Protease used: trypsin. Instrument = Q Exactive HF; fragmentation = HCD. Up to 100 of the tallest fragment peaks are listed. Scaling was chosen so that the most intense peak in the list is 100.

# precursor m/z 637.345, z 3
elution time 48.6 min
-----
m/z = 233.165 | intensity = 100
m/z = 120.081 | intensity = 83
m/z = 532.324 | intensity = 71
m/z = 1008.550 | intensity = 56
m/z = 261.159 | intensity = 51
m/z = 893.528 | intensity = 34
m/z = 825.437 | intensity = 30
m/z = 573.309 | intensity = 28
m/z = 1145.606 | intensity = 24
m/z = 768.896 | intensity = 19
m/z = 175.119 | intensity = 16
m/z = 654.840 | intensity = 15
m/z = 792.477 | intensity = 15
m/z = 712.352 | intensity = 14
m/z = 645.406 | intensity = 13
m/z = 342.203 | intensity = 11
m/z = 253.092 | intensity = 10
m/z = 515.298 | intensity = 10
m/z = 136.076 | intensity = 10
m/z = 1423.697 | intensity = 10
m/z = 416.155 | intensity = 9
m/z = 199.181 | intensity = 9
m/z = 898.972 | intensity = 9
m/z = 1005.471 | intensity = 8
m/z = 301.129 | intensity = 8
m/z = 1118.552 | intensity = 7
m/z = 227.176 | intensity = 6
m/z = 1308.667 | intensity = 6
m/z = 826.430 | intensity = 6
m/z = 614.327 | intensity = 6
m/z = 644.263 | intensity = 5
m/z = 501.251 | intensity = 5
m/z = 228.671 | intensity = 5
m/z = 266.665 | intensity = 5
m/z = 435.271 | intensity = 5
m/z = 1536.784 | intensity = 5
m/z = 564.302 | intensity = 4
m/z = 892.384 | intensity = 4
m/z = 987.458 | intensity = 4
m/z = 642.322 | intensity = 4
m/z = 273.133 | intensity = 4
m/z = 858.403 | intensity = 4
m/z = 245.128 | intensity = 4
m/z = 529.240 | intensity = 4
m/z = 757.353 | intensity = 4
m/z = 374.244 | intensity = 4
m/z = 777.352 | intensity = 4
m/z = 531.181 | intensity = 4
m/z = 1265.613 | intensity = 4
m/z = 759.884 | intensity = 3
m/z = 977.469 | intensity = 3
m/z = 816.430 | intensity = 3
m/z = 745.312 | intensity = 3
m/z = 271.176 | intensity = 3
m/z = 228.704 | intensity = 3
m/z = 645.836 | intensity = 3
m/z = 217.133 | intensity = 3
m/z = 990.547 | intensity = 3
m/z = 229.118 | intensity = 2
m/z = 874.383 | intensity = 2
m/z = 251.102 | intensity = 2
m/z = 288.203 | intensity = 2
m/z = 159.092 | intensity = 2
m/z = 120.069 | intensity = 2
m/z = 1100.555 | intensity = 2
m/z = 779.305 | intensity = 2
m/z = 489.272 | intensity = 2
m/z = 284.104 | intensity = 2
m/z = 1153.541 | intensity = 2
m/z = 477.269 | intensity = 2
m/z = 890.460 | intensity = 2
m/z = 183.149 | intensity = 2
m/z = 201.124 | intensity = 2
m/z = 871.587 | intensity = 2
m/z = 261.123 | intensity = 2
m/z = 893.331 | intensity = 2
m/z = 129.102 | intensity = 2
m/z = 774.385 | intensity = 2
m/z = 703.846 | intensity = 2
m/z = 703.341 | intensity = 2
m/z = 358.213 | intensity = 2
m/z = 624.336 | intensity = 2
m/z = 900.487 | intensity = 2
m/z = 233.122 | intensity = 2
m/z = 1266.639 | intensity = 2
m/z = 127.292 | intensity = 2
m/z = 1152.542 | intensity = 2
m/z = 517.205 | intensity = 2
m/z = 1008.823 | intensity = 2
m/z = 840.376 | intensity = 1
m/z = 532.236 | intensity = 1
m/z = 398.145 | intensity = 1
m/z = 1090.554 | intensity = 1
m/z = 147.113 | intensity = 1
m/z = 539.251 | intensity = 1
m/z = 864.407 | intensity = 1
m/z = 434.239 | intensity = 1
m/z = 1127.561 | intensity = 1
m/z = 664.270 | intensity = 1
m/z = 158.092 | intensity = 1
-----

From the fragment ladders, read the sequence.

With m/z 637.345 and charge 3+, the precursor has a neutral mass of 1909.013 Da.

For the y series, read from the C-terminus and start from water plus a proton (19.018):
y1 175.119: +156.101 = R
y2 288.203: +113.084 = L/I
y3 435.271: +147.068 = F
y4 532.324: +97.053 = P
y5 645.406: +113.082 = L/I
y6 792.477: +147.071 = F
y7 893.528: +101.051 = T
y8 1008.550: +115.022 = D
y9 1145.606: +137.056 = H
y10 1308.667: +163.061 = Y
y11 1423.697: +115.030 = D
y12 1536.784: +113.087 = L/I
Mass difference, last y ion to MH+: 373.24 = an unread stretch

b ladder from the N-terminus, baseline proton = 1.007:
b2 261.159: +260.152 = a mass that would fit F + L/I
b3 374.244: +113.085 = L/I
b ion 1118.552: +744.308 = an unread stretch
b ion 1265.613: +147.061 = F

So far the sequence reads {260.152}LLDYHDTFLPFLR, with masses in place of the unread parts. Each L may be isoleucine.

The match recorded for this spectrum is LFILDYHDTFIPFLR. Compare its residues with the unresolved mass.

- LF: calculated 260.152, observed 260.152
Total: 1909.014 Da calculated, 1909.013 Da from the precursor.

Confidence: high, 99%
Annotation:
mz,ion
233.165,a2
120.081,imm. F
532.324,y4
1008.550,y8
261.159,b2
893.528,y7
825.437,y13(2+)
573.309,y9(2+)
1145.606,y9
768.896,y12(2+)
175.119,y1
654.840,y10(2+)
792.477,y6
712.352,y11(2+)
645.406,y5
342.203,ILD internal
253.092,HD internal
515.298,y4-NH3
136.076,imm. Y
1423.697,y11
416.155,DYH internal
199.181,IL-CO internal
898.972,y14(2+)
301.129,YH internal
1118.552,b9
227.176,IL internal
1308.667,y10
266.665,y4(2+)
435.271,y3
1536.784,y12
564.302,y9-H2O(2+)
273.133,YH-CO internal
245.128,PF internal
529.240,LDYH internal
374.244,b3
531.181,DYHD internal
1265.613,b10
759.884,y12-H2O(2+)
816.430,y13-H2O(2+)
271.176,y2-NH3
645.836,y10-H2O(2+)
217.133,PF-CO internal
990.547,y8-H2O
229.118,LD internal
288.203,y2
489.272,FILD internal
890.460,y14-NH3(2+)
201.124,LD-CO internal
703.846,y11-NH3(2+)
703.341,y11-H2O(2+)
358.213,FIP internal
517.205,YHDT internal
1090.554,a9
158.092,y1-NH3